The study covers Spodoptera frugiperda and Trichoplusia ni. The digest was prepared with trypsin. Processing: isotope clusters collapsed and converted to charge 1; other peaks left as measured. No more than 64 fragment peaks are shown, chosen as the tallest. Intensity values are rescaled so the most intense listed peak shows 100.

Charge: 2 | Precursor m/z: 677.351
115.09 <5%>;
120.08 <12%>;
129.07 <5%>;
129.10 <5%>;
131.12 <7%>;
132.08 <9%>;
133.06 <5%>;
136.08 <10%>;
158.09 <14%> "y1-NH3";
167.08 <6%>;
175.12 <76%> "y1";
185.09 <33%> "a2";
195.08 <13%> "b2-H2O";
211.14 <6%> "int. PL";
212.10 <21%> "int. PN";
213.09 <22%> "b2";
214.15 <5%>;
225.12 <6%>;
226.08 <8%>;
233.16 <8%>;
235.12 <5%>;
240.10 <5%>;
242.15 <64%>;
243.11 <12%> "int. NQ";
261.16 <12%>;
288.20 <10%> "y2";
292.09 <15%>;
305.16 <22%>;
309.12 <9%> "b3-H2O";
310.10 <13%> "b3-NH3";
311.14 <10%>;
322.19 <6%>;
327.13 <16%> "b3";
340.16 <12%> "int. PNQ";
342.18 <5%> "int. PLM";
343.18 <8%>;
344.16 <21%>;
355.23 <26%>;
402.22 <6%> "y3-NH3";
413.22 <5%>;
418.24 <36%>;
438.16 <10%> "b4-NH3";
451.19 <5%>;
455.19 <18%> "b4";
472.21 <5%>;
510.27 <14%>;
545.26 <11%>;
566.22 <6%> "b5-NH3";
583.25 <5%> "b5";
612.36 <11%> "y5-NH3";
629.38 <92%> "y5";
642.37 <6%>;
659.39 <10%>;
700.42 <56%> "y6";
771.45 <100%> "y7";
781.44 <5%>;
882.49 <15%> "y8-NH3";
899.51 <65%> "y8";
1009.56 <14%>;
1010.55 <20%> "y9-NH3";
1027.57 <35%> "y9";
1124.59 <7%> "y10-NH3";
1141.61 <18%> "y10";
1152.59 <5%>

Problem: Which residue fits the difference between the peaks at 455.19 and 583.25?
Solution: They sit 128.06 apart, and that matches glutamine (Q) (residue mass 128.06).

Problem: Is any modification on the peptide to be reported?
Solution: No modifications to list.

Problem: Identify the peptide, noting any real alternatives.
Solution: DPNQQAAPLMLR [99%]